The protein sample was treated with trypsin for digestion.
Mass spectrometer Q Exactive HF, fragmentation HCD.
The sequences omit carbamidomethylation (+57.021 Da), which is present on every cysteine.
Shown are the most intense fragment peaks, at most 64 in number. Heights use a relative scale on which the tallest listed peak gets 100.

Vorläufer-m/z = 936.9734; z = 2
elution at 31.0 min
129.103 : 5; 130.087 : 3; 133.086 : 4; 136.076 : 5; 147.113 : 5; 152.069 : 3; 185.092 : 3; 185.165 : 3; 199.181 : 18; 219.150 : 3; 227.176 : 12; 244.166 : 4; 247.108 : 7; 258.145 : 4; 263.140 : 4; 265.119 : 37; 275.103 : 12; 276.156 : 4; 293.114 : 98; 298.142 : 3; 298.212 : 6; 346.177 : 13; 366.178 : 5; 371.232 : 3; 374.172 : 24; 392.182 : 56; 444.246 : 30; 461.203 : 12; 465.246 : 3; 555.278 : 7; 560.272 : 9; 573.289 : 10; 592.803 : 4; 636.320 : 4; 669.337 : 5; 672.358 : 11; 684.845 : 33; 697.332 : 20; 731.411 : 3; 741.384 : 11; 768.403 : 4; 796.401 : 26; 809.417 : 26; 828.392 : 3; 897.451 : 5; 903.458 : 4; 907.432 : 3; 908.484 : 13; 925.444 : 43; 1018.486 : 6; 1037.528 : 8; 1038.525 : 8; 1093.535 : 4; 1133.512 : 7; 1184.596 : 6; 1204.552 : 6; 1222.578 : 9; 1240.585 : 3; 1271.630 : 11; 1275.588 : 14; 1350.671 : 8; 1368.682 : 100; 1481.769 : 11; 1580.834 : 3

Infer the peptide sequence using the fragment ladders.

The 2+ precursor at m/z 936.9734 corresponds to a neutral mass of 1871.932 Da.

y series, C-terminal end first, starting from the mass of water plus a proton (19.018):
y1 147.113: +128.095 = K
y2 276.156: +129.043 = E
y4 444.246: +168.090 = a gap consistent with A + P
y5 573.289: +129.043 = E
y6 672.358: +99.069 = V
y7 809.417: +137.059 = H
y8 908.484: +99.067 = V
y9 1037.528: +129.044 = E
y10 1184.596: +147.068 = F
y11 1271.630: +87.034 = S
y12 1368.682: +97.052 = P
y13 1481.769: +113.087 = L/I
y14 1580.834: +99.065 = V
The gap from the last y ion to the whole peptide (MH+) is 292.11, which corresponds to a gap consistent with E + Y

From the N-terminus, the b series, with one proton (1.007) as its origin:
b2 293.114: +292.107 = a gap consistent with E + Y
b3 392.182: +99.068 = V

Partial sequence: {292.107}VLPSFEVHVE{168.090}EK. L = Leu or Ile.

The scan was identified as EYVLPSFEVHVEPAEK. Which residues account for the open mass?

292.107 Da is EY, whose residues add up to 292.106.
168.090 Da is PA, whose residues add up to 168.090.
The peptide's calculated mass is 1871.931 Da.

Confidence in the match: confident, 99%
Fragment annotation: {"147.113": "y1", "276.156": "y2", "444.246": "y4", "573.289": "y5", "672.358": "y6", "809.417": "y7", "908.484": "y8", "1037.528": "y9", "1184.596": "y10", "592.803": "y10^2", "1271.630": "y11", "636.320": "y11^2", "1368.682": "y12", "684.845": "y12^2", "1481.769": "y13", "741.384": "y13^2", "1580.834": "y14", "293.114": "b2", "392.182": "b3", "129.103": "y1-18", "130.087": "y1-17", "258.145": "y2-18", "555.278": "y5-18", "1350.671": "y12-18", "275.103": "b2-18", "374.172": "b3-18", "265.119": "a2", "185.092": "internal PS", "263.140": "internal YV", "298.142": "internal EPA", "366.178": "internal EVH", "461.203": "internal PSFE", "465.246": "internal EVHV", "560.272": "internal PSFEV", "697.332": "internal PSFEVH", "136.076": "Imm-Y", "1038.525": "y9 iso1"}